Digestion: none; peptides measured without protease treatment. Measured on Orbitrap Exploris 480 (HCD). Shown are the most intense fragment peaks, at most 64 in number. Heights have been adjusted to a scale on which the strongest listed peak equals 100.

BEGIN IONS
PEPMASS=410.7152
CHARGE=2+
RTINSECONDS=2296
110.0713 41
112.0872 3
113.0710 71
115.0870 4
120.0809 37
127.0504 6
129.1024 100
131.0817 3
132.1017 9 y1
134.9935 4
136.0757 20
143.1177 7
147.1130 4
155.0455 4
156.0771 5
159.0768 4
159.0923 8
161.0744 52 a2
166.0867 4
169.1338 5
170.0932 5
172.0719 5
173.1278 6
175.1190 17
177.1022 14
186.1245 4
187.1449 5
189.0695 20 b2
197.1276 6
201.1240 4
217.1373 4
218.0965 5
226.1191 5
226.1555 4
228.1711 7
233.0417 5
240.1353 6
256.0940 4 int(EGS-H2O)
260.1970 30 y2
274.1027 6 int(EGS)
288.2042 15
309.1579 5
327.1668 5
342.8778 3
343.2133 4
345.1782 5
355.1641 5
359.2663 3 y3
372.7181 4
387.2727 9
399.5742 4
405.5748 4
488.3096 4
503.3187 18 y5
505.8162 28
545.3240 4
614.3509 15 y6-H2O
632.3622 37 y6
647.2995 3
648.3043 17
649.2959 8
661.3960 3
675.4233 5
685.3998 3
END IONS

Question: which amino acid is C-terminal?
Leucine or isoleucine, written L/I.

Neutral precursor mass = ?
819.416 Da = 2 × (m/z − 1.00728).

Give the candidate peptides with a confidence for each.
1. GMEGSVKL (near certain)

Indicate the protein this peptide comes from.
Serine/threonine-protein kinase PAK 2 (PAK2, Q13177, Homo sapiens), residues 377 to 384.

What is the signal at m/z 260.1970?
For m/z 260.1970, the assignment is y2: the last 2 residues (KL), charge 1+.

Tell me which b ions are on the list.
b2.

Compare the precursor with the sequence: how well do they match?
-0.2 ppm, based on a calculated m/z of 410.7153.